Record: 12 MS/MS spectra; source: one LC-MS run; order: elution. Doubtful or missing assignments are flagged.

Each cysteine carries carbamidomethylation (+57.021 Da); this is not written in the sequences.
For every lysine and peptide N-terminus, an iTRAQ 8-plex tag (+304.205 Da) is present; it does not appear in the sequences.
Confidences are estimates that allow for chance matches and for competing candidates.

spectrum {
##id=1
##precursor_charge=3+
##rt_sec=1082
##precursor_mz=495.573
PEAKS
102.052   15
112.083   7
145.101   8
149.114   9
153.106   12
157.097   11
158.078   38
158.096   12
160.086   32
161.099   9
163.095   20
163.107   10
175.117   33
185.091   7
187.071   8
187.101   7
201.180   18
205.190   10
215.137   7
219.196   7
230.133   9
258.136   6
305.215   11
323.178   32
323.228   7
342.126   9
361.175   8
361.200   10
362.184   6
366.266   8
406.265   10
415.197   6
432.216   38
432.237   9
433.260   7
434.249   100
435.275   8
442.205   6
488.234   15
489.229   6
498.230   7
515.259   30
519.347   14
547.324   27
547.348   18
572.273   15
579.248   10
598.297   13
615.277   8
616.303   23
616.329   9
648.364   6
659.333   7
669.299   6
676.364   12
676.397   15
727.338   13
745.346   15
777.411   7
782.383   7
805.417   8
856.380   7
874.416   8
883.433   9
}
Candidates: {"ELEETM(ox)AGER": "very high"}
Fragment assignments: 434.249: b1, 432.216: y4, 175.117: y1, 616.303: y6-CH4SO, 102.052: imm E, 579.248: y5, 361.175: y3, 805.417: b4

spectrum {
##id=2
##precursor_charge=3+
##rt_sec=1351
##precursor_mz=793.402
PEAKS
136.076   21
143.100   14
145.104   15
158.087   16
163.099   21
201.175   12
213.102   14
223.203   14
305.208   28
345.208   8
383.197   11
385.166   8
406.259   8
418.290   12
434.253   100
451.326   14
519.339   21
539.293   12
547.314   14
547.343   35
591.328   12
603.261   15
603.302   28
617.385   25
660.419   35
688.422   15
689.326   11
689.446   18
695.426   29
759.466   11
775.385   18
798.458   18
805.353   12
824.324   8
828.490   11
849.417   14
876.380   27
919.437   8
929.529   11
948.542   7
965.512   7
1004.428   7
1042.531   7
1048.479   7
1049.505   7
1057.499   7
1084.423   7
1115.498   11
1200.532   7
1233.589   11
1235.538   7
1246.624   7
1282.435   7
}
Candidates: {"IQAAASTPTNATAASDANAGDR": "high"}
Fragment assignments: 876.380: y9, 617.385: b3, 688.422: b4, 418.290: b1, 805.353: y8, 929.529: b7-H2O, 759.466: b5, 828.490: b6-H2O, 1048.479: y11

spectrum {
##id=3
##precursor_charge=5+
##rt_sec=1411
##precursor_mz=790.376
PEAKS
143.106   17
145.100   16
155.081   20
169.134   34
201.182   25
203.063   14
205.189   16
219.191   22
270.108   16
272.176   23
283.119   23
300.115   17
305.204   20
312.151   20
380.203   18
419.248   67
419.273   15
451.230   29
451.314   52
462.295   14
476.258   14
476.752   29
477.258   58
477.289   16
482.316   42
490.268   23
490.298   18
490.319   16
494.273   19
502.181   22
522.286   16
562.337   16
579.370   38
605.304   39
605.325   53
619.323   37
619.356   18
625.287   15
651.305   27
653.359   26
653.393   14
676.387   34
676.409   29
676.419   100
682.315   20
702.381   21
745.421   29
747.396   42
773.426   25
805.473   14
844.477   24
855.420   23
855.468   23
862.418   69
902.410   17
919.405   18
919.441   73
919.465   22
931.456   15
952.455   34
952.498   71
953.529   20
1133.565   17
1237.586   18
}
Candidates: {"NAEQNGPVDGQGDSPGPQAAEQGTDTAVPSDSDK": "low"}
Fragment assignments: 952.498: y6, 419.248: b1, 451.314: y1, 747.396: b4, 619.323: b3, 476.752: y6²⁺, 855.420: y5, 490.298: b2, 462.295: a2

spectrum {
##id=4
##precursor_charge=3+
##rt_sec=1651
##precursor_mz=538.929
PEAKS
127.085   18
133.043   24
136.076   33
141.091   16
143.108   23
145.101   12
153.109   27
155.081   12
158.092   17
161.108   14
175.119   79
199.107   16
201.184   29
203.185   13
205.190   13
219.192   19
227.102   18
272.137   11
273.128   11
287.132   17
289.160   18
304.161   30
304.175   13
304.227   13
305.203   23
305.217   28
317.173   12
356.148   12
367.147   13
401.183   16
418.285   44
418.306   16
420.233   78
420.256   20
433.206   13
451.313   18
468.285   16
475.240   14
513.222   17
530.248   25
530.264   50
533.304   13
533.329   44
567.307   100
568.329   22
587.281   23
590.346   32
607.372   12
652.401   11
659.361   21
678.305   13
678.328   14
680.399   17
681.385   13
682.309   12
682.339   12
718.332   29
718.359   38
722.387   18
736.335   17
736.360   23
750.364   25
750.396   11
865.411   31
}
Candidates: {"LDGCFSTPEER": "very high"}
Fragment assignments: 175.119: y1, 530.264: y4, 533.329: b2, 590.346: b3, 865.411: y7, 304.161: y2, 718.332: y6, 750.364: b4, 133.043: imm C(cam), 722.387: a4, 287.132: y2-NH3, 158.092: y1-NH3, 513.222: y8²⁺, 433.206: y3, 356.148: internal PEE

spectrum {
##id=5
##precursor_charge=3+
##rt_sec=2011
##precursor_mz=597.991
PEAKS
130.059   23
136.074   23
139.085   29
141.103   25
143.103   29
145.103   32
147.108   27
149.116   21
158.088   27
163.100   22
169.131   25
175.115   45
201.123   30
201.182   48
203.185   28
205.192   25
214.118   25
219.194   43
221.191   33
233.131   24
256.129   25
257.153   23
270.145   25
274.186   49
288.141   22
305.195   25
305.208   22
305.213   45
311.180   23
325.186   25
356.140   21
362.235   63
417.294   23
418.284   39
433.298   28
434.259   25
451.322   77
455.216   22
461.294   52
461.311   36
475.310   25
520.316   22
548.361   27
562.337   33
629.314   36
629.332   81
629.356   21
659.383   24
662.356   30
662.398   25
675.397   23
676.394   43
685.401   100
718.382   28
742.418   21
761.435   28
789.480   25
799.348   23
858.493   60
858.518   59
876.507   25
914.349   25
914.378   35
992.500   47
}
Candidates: {"LGSSSLSNIPEEVR": "high"}
Fragment assignments: 629.332: y5, 274.186: y2, 305.213: tag ion, 475.310: b2, 742.418: y6

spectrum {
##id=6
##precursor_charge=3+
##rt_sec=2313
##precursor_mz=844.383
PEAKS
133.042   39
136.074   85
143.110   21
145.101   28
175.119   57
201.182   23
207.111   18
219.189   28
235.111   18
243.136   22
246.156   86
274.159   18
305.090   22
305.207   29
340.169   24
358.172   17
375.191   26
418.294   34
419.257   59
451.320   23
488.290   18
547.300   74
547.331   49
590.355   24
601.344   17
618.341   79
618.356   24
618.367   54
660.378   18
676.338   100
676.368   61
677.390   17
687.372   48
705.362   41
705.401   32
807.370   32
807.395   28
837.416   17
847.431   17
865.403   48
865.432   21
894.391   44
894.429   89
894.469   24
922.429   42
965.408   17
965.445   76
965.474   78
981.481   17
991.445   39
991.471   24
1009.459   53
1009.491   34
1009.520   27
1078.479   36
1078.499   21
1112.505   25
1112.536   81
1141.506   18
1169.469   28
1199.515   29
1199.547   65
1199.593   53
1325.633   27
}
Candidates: {"NQASCGSCYSFASMGMLEAR": "very high"}
Fragment assignments: 676.338: y6, 894.429: y8, 246.156: y2, 136.074: imm Y, 1112.536: y10, 965.445: y9, 1199.547: y11, 419.257: b1, 175.119: y1, 1009.459: b7, 865.403: b5, 687.372: b4-H2O, 922.429: b6, 133.042: imm C(cam), 991.445: b7-H2O, 807.395: y7, 618.356: b3, 590.355: a3, 243.136: internal LE, 305.090: internal SCG, 488.290: y4, 358.172: y3-NH3, 837.416: a5

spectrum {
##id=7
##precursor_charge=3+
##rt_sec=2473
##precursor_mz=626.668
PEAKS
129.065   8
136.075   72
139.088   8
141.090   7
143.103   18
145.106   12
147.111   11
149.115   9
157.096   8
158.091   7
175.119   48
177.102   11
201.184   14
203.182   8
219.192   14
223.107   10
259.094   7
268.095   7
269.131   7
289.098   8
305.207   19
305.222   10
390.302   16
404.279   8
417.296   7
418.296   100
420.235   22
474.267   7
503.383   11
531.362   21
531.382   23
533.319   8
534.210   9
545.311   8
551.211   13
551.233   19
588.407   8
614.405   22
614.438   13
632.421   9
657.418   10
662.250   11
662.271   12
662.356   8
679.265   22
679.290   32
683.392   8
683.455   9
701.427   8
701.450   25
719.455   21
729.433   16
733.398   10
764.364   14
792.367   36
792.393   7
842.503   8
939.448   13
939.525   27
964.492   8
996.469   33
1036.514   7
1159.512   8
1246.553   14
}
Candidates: {"LLTSYGFIQCSER": "very high"}
Fragment assignments: 418.296: b1, 136.075: imm Y, 175.119: y1, 792.367: y6, 996.469: y8, 679.290: y5, 701.450: b4-H2O, 531.382: b2, 719.455: b4, 551.233: y4, 390.302: a1, 1246.553: y10, 939.448: y7, 503.383: a2, 662.250: y5-NH3, 632.421: b3, 1159.512: y9, 289.098: internal QC, 158.091: y1-NH3

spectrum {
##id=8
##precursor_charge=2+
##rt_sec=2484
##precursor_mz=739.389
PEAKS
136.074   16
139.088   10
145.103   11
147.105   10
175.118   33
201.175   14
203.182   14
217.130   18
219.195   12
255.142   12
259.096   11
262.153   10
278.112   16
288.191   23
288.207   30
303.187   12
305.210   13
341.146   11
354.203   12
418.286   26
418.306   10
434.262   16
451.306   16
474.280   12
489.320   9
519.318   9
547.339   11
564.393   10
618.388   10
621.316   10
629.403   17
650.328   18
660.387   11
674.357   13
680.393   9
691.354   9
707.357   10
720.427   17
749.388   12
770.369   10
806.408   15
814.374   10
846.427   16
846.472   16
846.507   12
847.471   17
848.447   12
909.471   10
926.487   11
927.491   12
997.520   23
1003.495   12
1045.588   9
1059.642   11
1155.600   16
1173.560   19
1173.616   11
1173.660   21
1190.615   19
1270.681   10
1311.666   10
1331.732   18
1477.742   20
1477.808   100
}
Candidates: {"EAEGIAEWLR": "high"}
Fragment assignments: 175.118: y1, 288.207: y2, 1190.615: b8, 434.262: b1, 674.357: y5, 305.210: tag ion, 474.280: y3, 691.354: b4

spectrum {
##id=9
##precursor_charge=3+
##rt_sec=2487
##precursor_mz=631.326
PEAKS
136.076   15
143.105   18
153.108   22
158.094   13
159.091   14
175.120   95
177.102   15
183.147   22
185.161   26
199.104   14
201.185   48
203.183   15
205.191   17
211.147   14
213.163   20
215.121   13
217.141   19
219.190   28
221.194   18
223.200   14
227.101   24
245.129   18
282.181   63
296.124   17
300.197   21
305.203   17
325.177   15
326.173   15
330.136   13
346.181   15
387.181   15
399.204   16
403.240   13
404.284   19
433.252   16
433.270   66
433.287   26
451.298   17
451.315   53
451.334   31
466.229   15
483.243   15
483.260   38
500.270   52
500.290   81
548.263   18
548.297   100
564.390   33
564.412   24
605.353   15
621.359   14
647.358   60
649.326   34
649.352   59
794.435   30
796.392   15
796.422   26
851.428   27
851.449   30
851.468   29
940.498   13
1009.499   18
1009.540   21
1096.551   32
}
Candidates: {"QDTFSGTGFFPLDR": "very high"}
Fragment assignments: 548.297: b2, 175.120: y1, 500.290: y4, 433.270: b1, 647.358: y5, 649.352: b3, 483.260: y4-NH3, 1096.551: y10, 794.435: y6, 851.449: y7, 796.422: b4, 1009.499: y9, 326.173: internal PLD, 621.359: a3, 158.094: y1-NH3, 403.240: y3

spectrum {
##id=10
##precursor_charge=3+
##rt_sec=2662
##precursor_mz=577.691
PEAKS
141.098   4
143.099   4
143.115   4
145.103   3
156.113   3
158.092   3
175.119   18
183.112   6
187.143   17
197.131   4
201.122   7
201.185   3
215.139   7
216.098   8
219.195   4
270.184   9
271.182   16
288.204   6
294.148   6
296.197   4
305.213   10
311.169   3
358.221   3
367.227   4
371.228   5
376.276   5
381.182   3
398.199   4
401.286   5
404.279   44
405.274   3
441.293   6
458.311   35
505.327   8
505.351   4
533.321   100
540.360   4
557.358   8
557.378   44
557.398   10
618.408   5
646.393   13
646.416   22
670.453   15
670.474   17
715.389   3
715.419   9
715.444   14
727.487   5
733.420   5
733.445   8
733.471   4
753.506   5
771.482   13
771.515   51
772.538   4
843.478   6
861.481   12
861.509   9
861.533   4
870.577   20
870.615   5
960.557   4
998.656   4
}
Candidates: {"VEISQVTIVGIIR": "very high"}
Fragment assignments: 533.321: b2, 771.515: y7, 404.279: b1, 557.378: y5, 458.311: y4, 646.416: b3, 870.577: y8, 175.119: y1, 187.143: internal TI-CO, 670.453: y6, 305.213: tag ion, 861.509: b5, 270.184: internal IVG, 715.419: b4-H2O, 216.098: internal SQ, 505.327: a2, 733.445: b4, 215.139: internal TI, 201.122: internal IS, 183.112: internal IS-H2O, 288.204: y2, 843.478: b5-H2O, 753.506: y7-H2O, 371.228: internal TIVG, 401.286: y3, 618.408: a3, 197.131: internal TI-H2O, 540.360: y5-NH3, 960.557: b6, 158.092: y1-NH3

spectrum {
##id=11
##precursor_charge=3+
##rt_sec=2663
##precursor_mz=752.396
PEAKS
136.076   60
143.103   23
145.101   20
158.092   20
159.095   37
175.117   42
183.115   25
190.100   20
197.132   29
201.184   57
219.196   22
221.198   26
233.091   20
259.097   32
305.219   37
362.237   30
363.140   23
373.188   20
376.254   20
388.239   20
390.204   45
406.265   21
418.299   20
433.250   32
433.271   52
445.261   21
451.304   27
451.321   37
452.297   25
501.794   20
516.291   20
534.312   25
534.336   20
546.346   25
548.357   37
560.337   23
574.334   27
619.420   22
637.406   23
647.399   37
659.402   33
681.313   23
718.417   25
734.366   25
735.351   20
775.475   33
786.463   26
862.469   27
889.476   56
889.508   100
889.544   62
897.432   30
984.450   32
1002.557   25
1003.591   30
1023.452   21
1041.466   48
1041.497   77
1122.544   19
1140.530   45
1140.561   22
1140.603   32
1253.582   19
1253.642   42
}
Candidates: {"AGLSGAQIPDGEFTAVVYR": "moderate", "AGGGRPHGCPLCPRRFR": "very low"}
Fragment assignments, assuming the first: 889.508: b7, 136.076: imm Y, 433.271: b2, 175.117: y1, 546.346: b3, 158.092: y1-NH3, 376.254: b1

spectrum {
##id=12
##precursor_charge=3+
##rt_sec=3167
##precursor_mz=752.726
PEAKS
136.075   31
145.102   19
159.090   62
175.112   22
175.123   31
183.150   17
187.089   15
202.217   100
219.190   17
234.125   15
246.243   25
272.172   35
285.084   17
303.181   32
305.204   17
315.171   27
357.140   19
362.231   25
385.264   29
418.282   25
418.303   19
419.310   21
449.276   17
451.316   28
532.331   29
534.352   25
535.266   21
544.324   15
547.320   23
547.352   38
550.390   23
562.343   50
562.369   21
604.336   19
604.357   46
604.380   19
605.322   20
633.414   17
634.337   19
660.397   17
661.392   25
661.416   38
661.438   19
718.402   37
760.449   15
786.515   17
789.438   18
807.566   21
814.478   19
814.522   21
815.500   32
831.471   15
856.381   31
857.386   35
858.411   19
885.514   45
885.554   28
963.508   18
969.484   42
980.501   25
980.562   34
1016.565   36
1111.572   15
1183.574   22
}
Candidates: {"GSLVFGDMEGQIWFLPR": "very high"}
Fragment assignments: 159.090: imm W, 562.343: b3, 661.416: b4, 718.402: y5, 1016.565: y8, 272.172: y2, 532.331: y4, 534.352: a3, 362.231: b1, 1111.572: b8

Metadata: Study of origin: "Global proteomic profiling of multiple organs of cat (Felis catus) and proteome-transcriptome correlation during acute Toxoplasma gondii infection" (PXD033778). The sample originates from Felis catus. Tissue lysed in urea/thiourea, trypsin digestion, 8-plex iTRAQ labelling, SCX into 20 fractions, nanoLC on C18, TripleTOF 5600 data-dependent acquisition. Sample conditions: time: 7 days post-infection. Cleaved with trypsin. Mass spectrometer: TripleTOF 5600.